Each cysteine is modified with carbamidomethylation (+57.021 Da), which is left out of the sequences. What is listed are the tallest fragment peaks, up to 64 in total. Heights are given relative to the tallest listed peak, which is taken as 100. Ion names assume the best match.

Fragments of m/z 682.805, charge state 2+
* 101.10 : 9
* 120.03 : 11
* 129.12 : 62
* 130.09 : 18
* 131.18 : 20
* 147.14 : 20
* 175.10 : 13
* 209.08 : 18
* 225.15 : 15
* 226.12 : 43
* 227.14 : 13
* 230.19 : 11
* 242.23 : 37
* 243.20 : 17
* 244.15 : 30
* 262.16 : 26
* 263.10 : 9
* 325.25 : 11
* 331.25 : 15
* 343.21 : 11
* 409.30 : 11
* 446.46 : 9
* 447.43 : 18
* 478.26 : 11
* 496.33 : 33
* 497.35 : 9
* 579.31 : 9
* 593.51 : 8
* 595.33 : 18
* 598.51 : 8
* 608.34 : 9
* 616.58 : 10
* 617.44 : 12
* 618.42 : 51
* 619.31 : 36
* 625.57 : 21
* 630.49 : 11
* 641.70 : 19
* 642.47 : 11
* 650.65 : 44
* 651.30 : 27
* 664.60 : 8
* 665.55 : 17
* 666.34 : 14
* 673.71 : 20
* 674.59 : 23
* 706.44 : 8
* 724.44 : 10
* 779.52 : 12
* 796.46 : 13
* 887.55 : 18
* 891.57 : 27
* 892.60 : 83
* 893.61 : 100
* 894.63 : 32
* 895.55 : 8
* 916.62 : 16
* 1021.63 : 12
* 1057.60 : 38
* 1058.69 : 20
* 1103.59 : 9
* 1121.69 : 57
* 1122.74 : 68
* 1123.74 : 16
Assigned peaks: 120.03 -> Imm-F; 129.12 -> y1-H2O; 147.14 -> y1; 226.12 -> b2-H2O; 244.15 -> b2; 262.16 -> y2; 331.25 -> b3; 409.30 -> y3; 478.26 -> b4; 496.33 -> y4; 497.35 -> y4 iso1; 595.33 -> y5; 625.57 -> y10++; 706.44 -> y6-H2O; 724.44 -> y6; 887.55 -> y7; 1103.59 -> b9; 1121.69 -> y9
Sequence: DKSM[Oxidation]YEVSFDK
Confidence in the match: secure
Modified residues: oxidation on M4; Molecular formula: C59H89N13O22S; Calculated mass: 1363.5966 Da; Matched intensity: 29%; Bonds covered: 10 of 10; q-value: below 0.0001; Precursor neutral mass: 1363.595 Da; Order not shown by the fragments: none

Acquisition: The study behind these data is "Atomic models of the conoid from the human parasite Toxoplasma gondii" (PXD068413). The sample under study is from Toxoplasma gondii. Enzyme used for proteolysis: trypsin. MS instrument: Orbitrap Eclipse. Fragments were measured at unit resolution, so match them within 0.5 m/z.